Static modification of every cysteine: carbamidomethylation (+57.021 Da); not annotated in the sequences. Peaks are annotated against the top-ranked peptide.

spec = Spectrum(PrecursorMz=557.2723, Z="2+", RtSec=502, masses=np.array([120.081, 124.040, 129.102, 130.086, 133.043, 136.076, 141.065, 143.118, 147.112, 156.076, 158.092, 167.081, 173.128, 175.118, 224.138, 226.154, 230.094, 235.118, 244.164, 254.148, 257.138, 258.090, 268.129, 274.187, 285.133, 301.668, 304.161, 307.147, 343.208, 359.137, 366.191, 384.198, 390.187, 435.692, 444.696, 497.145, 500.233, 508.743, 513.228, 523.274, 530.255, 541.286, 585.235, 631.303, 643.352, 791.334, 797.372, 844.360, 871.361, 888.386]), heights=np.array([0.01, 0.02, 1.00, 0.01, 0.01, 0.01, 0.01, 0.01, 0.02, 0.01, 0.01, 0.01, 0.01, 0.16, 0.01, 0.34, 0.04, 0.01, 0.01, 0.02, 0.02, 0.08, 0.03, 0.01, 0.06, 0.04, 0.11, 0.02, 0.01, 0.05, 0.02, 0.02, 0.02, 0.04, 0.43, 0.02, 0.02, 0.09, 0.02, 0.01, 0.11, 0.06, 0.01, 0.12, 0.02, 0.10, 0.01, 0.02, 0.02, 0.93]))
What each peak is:
175.118  y1
304.161  y2
530.255  y4
631.303  y5
791.334  y6
888.386  y7
444.696  y7^2
508.743  y8^2
226.154  b2
158.092  y1-17
513.228  y4-17
307.147  y5-18^2
871.361  y7-17
435.692  y7-18^2
500.233  y8-17^2
230.094  int. PC-28
258.090  int. PC
359.137  int. PCT
585.235  int. PCTPE
133.043  imm. C(cam)
Best candidate: PKPCTPEER
Confidence in the match: 99%
Also possible: none
Chemical formula: C46H76N14O16S; Monoisotopic mass: 1112.5284 Da; Explained intensity: 64%; Bond coverage: 7 of 8; Source protein: Mucin-2 (Fcgbpl1, E9PVG8); Protein's organism: Mus musculus; Measured neutral mass: 1112.530 Da; Peptide ends: one end was not made by the enzyme; Order not fixed by the main ion series: P6-E7

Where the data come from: Source organism: Mus musculus. Sample conditions: material: prostate tissue small extracellular vesicles; extract: ultracentrifugation with iodixanol density cushion. For digestion, trypsin was used. The instrument in this experiment was Q Exactive HF; ions were fragmented by HCD.